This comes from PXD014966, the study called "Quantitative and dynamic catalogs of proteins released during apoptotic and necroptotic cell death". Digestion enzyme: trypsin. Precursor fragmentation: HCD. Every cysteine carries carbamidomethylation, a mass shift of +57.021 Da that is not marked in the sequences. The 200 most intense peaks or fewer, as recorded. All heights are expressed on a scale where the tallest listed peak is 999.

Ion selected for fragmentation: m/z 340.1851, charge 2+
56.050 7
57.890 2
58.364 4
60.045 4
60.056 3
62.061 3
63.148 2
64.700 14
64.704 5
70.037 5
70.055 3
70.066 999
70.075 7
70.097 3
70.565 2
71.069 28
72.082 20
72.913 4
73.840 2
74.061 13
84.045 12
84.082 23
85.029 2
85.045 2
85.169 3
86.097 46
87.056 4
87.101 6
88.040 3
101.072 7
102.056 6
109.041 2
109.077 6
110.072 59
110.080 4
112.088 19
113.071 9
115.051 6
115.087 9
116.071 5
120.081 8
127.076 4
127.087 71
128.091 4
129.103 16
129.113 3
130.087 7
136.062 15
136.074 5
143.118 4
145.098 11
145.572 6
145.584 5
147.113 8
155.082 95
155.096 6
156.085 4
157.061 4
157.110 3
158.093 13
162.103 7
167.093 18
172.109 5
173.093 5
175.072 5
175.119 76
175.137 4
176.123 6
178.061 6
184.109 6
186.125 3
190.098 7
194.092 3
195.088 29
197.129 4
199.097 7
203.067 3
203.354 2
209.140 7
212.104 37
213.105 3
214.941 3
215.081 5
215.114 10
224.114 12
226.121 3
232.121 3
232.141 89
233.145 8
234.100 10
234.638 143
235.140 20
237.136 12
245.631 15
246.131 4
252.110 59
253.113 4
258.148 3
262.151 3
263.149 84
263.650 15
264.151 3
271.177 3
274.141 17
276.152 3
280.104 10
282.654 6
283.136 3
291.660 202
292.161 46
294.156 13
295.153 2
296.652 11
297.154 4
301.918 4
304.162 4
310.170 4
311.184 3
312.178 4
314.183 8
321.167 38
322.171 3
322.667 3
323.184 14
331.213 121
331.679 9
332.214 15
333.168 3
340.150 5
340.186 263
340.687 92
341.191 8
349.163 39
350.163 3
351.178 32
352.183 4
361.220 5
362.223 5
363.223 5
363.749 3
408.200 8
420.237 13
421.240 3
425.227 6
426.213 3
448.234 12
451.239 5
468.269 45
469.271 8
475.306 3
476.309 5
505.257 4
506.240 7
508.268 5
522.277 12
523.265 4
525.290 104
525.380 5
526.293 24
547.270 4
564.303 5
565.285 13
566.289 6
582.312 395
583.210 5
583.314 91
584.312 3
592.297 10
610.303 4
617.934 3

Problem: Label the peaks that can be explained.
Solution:
175.119	y1
232.141	y2
331.213	y3
468.269	y4
234.638	y4(2+)
525.290	y5
263.149	y5(2+)
582.312	y6
291.660	y6(2+)
155.082	b2
212.104	b3
349.163	b4
448.234	b5
505.257	b6
157.110	y1-18
158.093	y1-17
215.114	y2-17
314.183	y3-17
451.239	y4-17
508.268	y5-17
565.285	y6-17
194.092	b3-18
127.087	a2
184.109	a3
321.167	a4
420.237	a5
340.186	precursor(2+)
87.056	internal GG-28
115.051	internal GG
167.093	internal GH-28
195.088	internal GH
209.140	internal HV-28
237.136	internal HV
252.110	internal GGH
294.156	internal GHV
351.178	internal GGHV
70.066	imm P
72.082	imm V
110.072	imm H
112.088	imm R-17
129.113	imm R
128.091	a2 13C
156.085	b2 13C
176.123	y1 13C
213.105	b3 13C
233.145	y2 13C
235.140	y4(2+) 13C
253.113	internal GGH 13C
263.650	y5(2+) 13C
264.151	y5(2+) 13C2
292.161	y6(2+) 13C
322.171	a4 13C
332.214	y3 13C
340.687	precursor(2+) 13C
341.191	precursor(2+) 13C2
350.163	b4 13C
352.183	internal GGHV 13C
421.240	a5 13C
469.271	y4 13C
526.293	y5 13C
566.289	y6-17 13C
583.314	y6 13C

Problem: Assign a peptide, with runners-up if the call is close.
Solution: PGGHVGR
Certainty: 99%
Competing matches: none